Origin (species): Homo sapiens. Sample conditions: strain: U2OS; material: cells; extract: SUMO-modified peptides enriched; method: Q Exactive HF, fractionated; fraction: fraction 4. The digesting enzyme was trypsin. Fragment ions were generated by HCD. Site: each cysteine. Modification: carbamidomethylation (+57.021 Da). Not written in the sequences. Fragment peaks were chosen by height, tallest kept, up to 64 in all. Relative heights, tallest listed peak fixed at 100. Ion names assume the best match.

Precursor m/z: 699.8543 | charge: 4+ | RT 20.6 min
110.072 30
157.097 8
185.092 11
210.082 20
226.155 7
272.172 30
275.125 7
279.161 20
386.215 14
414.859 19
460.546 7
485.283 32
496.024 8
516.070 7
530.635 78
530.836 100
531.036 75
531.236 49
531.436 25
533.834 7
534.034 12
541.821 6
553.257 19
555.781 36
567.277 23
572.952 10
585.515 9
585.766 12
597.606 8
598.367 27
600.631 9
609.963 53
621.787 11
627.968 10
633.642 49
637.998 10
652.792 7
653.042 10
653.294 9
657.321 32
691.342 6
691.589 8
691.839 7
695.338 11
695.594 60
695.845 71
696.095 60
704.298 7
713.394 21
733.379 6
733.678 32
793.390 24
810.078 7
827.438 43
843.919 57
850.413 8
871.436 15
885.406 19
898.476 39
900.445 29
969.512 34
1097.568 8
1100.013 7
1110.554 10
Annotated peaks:
272.172,y2 +PR
386.215,y3 +N
485.283,y4 +V
598.367,y5 +I
713.394,y6 +D
827.438,y7 +N
898.476,y8 +A
969.512,y9 +A
1097.568,y10 +Q
843.919,y16²⁺
637.998,y18³⁺ +PK
871.436,y24³⁺
900.445,y25³⁺ +S
185.092,b2 +PS
885.406,b8
1110.554,b10 +PK
555.781,b10²⁺
793.390,b15²⁺
850.413,b16²⁺ +N
567.277,b16³⁺
609.963,b17³⁺ +Q
633.642,b18³⁺ +A
657.321,b19³⁺ +A
695.338,b20³⁺ +N
1100.013,b21²⁺ +D
733.678,b21³⁺
157.097,a2
695.594,p-NH3⁴⁺
226.155,internal PK
110.072,immonium H
695.845,p-NH3⁴⁺+i
696.095,p-NH3⁴⁺+2i
Match: PSGQTEREPKPGPSHNQAANDIVNPR
Reliability: 99%
Modifications: none
Formula: C116H186N40O41
Precursor mass error: +6.5 ppm
Matched intensity: 60%
Bond coverage: 14 of 25
Protein: E3 ubiquitin-protein ligase RNF216 (RNF216, Q9NWF9)
Location: 91-116
Observed mass: 2795.388 Da